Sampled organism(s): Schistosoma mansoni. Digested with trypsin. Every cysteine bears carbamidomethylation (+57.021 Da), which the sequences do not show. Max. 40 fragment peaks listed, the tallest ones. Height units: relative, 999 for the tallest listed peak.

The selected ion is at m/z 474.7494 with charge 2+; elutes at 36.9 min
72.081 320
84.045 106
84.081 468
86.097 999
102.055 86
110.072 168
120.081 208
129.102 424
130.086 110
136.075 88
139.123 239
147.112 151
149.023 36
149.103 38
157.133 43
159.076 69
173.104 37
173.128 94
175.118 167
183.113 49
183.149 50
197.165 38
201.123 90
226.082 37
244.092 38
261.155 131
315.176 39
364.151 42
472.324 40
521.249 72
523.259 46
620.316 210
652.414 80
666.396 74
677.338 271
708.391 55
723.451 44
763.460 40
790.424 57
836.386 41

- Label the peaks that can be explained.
  175.118 = y1; 521.249 = y4; 620.316 = y5; 677.338 = y6; 790.424 = y7; 159.076 = b2; 72.081 = imm V; 86.097 = imm L/I

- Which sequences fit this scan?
  SAIGVNMTR (near certain)

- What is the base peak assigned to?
  m/z 86.097 is imm L/I: the immonium ion of leucine or isoleucine.